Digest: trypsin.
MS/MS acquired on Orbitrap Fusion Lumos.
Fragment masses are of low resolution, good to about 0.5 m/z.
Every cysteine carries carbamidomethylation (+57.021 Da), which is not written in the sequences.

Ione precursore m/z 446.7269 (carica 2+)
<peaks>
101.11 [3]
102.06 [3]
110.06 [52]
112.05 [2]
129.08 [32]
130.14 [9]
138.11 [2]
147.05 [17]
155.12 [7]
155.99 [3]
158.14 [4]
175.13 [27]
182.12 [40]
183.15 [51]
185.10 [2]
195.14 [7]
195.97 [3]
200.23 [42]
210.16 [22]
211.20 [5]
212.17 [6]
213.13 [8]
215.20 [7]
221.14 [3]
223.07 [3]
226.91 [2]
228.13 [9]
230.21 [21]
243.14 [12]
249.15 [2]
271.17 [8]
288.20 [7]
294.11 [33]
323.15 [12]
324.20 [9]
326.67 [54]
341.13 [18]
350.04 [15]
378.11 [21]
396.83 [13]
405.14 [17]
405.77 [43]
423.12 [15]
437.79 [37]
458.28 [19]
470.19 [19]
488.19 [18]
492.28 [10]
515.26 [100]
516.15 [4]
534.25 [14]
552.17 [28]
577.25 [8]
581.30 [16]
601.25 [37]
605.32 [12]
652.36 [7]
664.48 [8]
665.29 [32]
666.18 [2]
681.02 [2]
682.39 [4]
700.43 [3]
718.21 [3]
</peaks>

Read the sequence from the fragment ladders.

Precursor record: m/z 446.7269 | charge 2+ | neutral mass 891.439 Da.

The y series is read from the C-terminus and starts from water plus a proton (19.018):
y1 147.05: +128.03 = K/Q
y2 294.11: +147.06 = possibly F, or M(+15.99)
y3 423.12: +129.01 = E
y4 552.17: +129.05 = E
y5 665.29: +113.12 = L/I
Mass difference, last y ion to MH+: 227.16 = a gap that may be A + R, or K/Q + V, or L/I + N (this step gives no order)

b ions read from the N-terminal end; the starting point is a proton (1.007):
b2 228.13: +227.12 = a gap that may be A + R, or K/Q + V, or L/I + N (this step gives no order)
b3 341.13: +113.00 = L/I
b4 470.19: +129.06 = E
Subtracting water and the last b ion from MH+: 404.25 = a gap, left open

These singly charged ions give only part of the sequence: [227.12]LEE[147.06](K/Q). L stands for leucine or isoleucine, which have the same mass.

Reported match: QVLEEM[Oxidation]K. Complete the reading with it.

- QV: calculated 227.127, observed 227.12
- M[Oxidation]: calculated 147.035, observed 147.06
The whole peptide comes to 891.437 Da, against 891.439 measured.

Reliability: 99%
Labelled peaks:
* 101.11 = a1
* 129.08 = y1-H2O
* 147.05 = y1
* 210.16 = b2-H2O
* 228.13 = b2
* 294.11 = y2
* 323.15 = b3-H2O
* 341.13 = b3
* 405.14 = y3-H2O
* 423.12 = y3
* 437.79 = precursor-H2O²⁺
* 470.19 = b4
* 552.17 = y4
* 581.30 = b5-H2O
* 665.29 = y5
* 666.18 = y5 iso1